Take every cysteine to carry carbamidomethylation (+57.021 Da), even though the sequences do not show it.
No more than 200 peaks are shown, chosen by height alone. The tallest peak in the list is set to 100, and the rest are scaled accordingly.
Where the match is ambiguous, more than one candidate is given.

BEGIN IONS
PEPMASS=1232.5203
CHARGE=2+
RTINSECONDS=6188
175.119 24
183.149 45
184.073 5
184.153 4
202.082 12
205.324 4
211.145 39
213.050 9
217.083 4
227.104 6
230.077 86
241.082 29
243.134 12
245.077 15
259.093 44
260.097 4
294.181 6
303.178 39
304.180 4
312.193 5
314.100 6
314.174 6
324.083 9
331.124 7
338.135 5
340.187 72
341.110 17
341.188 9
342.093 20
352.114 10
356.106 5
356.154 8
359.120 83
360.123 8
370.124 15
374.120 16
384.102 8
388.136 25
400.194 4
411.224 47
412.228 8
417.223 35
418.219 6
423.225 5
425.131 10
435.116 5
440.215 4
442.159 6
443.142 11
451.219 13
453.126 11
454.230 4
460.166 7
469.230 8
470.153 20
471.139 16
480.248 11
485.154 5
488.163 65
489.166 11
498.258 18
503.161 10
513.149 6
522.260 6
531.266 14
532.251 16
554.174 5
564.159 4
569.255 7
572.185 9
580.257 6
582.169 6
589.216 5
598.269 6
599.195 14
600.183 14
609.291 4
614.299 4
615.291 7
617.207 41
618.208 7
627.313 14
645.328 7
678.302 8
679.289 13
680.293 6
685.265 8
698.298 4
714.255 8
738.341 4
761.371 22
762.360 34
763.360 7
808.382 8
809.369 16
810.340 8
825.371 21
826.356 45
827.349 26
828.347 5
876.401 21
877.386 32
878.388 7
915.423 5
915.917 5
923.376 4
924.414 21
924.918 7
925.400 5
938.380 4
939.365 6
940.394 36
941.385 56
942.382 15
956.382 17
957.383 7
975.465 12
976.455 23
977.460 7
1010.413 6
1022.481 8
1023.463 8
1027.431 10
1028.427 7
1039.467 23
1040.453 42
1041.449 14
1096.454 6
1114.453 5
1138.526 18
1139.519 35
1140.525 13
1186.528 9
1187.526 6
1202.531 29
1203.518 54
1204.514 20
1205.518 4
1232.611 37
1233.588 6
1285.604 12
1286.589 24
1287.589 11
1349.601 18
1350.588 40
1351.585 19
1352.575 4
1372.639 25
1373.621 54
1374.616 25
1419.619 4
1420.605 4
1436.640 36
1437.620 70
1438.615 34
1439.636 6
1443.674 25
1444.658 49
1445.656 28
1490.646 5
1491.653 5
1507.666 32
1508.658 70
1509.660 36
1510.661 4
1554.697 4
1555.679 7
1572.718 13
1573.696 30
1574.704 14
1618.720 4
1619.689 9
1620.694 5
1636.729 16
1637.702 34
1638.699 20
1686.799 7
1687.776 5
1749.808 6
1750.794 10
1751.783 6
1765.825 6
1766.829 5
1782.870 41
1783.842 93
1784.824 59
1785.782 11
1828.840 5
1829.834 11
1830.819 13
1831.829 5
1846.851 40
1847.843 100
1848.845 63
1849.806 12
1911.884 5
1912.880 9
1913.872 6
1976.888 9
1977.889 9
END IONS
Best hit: NDEEEPLEASFYVDFM[+15.9949]N[+0.9840]NQR
Confidence in the match: leaning
Other candidates: NDEEEPLEASFYVDFM[+15.9949]NN[+0.9840]QR (doubtful)
Neutral mass: 2463.026 Da
Ion assignments (top candidate):
175.119: y1
183.149: int PL-CO
184.153: int PL-CO iso1
202.082: a2
211.145: int PL
213.050: b2-NH3
217.083: int DE-CO
227.104: int EP
230.077: b2
241.082: int EE-H2O
243.134: int LE
245.077: int DE
259.093: int EE
260.097: int EE iso1
303.178: y2
304.180: y2 iso1
314.174: int LEA
331.124: a3
340.187: int EPL
341.110: b3-H2O
341.188: int EPL iso1
342.093: b3-NH3
359.120: b3
360.123: b3 iso1
370.124: int EEE-H2O
374.120: int DEE
388.136: int EEE
400.194: y3-NH3
411.224: int PLEA
412.228: int PLEA iso1
417.223: y3
469.230: int EEPL
470.153: b4-H2O
471.139: b4-NH3
488.163: b4
489.166: b4 iso1
498.258: int PLEAS
532.251: y4
589.216: a5
599.195: b5-H2O
600.183: b5-NH3
615.291: y5-CH4SO
617.207: b5
618.208: b5 iso1
645.328: int PLEASF
679.289: y5
680.293: y5 iso1
714.255: b6
762.360: y6-CH4SO
763.360: y6-CH4SO iso1
810.340: y13-H2O^2+
826.356: y6
827.349: b7
828.347: b7 iso1
877.386: y7-CH4SO
878.388: y7-CH4SO iso1
915.423: y15-H2O^2+
915.917: y15-H2O^2+ iso1
923.376: y7-H2O
924.414: y15^2+
924.918: y15^2+ iso1
938.380: b8-H2O
939.365: b8-NH3
941.385: y7
942.382: y7 iso1
956.382: b8
957.383: b8 iso1
976.455: y8-CH4SO
977.460: y8-CH4SO iso1
1010.413: b9-NH3
1027.431: b9
1028.427: b9 iso1
1040.453: y8
1041.449: y8 iso1
1096.454: b10-H2O
1114.453: b10
1139.519: y9-CH4SO
1140.525: y9-CH4SO iso1
1203.518: y9
1204.514: y9 iso1
1205.518: y9 iso2
1286.589: y10-CH4SO
1287.589: y10-CH4SO iso1
1350.588: y10
1351.585: y10 iso1
1373.621: y11-CH4SO
1374.616: y11-CH4SO iso1
1419.619: y11-H2O
1420.605: y11-NH3
1437.620: y11
1438.615: y11 iso1
1444.658: y12-CH4SO
1445.656: y12-CH4SO iso1
1490.646: y12-H2O
1491.653: y12-H2O iso1
1508.658: y12
1509.660: y12 iso1
1510.661: y12 iso2
1573.696: y13-CH4SO
1574.704: y13-CH4SO iso1
1619.689: y13-H2O
1620.694: y13-H2O iso1
1637.702: y13
1638.699: y13 iso1
1750.794: y14
1751.783: y14 iso1
1783.842: y15-CH4SO
1785.782: b15
1829.834: y15-H2O
1847.843: y15
1848.845: y15 iso1
1912.880: y16-CH4SO
1913.872: y16-CH4SO iso1
1976.888: y16
1977.889: y16 iso1

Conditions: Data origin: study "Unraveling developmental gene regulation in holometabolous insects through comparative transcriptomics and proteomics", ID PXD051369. The biological source of the sample is Bombyx mori. The sample: material: whole animal; time: egg, freshly laid (white); stage: egg. The protein sample was treated with trypsin for digestion. MS2 spectra: HCD, acquired on Orbitrap Exploris 480.